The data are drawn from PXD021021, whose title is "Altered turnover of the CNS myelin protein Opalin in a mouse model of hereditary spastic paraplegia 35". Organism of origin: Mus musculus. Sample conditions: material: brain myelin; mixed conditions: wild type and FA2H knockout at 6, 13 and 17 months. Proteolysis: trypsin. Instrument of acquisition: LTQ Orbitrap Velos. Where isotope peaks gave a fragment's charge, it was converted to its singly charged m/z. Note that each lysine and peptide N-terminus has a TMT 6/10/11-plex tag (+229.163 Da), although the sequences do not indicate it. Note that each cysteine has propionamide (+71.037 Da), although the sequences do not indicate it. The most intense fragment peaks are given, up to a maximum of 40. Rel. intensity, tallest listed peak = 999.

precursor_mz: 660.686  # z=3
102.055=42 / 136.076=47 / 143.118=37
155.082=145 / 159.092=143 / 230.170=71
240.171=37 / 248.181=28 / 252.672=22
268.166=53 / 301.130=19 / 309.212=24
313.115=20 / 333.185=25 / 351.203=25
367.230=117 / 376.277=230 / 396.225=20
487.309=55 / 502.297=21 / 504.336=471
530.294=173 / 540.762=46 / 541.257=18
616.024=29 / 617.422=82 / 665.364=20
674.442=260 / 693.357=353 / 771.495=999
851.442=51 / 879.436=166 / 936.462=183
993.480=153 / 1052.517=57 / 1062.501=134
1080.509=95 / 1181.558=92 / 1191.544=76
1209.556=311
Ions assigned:
376.277 → y1 +K
504.336 → y2 +Q
252.672 → y2++
617.422 → y3 +I
309.212 → y3++
674.442 → y4 +G
771.495 → y5 +P
367.230 → b1 +H
530.294 → b2 +Y
693.357 → b3 +Y
879.436 → b4 +W
936.462 → b5 +G
993.480 → b6 +G
1080.509 → b7 +S
540.762 → b7++
1209.556 → b8 +E
487.309 → y2-NH3
1062.501 → b7-H2O
1191.544 → b8-H2O
502.297 → a2
665.364 → a3
851.442 → a4
1052.517 → a7
1181.558 → a8
155.082 → int. PG
268.166 → int. PGI
301.130 → int. WGG
396.225 → int. PGIQ
102.055 → E immonium
136.076 → Y immonium
159.092 → W immonium
230.170 → whole tag
Peptide: HYYWGGSEPGIQK - very high
Modifications: only the fixed ones
Molecular formula: C87[13C]8H136N20[15N]2O24
Monoisotopic mass: 1979.0307 Da
Bond coverage: 12 of 12
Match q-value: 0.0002
Protein match: Contactin-associated protein-like 2 (Cntnap2, Q9CPW0)
Species: Mus musculus
Neutral mass: 1979.036 Da
Residues the ladder does not order: none